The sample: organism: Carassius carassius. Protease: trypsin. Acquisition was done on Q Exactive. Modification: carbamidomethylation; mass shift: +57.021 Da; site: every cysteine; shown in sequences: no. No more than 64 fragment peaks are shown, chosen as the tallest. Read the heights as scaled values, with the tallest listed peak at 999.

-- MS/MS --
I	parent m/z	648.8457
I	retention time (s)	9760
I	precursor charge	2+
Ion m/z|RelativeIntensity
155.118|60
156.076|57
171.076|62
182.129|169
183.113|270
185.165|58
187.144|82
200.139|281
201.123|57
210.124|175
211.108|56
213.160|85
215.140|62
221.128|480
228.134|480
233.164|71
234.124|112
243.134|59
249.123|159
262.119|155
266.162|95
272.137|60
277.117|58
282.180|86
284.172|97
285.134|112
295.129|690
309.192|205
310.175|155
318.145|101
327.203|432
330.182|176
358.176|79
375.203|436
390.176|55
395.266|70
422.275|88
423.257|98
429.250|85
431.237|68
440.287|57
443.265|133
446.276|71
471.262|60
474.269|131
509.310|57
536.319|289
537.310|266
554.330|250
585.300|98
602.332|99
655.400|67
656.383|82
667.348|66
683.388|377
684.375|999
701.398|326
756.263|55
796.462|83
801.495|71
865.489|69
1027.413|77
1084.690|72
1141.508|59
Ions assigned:
295.13	y2
228.13	b2
327.20	b3
440.29	b4
554.33	b5
701.40	b6
277.12	y2-H2O
210.12	b2-H2O
211.11	b2-NH3
309.19	b3-H2O
310.18	b3-NH3
422.28	b4-H2O
423.26	b4-NH3
536.32	b5-H2O
683.39	b6-H2O
684.38	b6-NH3
200.14	a2
183.11	internal LS-H2O
185.17	internal VL-CO
201.12	internal LS
213.16	internal VL
221.13	internal TF-CO
234.12	internal NF-CO
249.12	internal TF
262.12	internal NF
375.20	internal LNF
474.27	internal VLNF
Possible sequences: {"QVVLNFLSTFE": "almost certain"}
Error: +0.5 ppm; Intensity explained: 69%; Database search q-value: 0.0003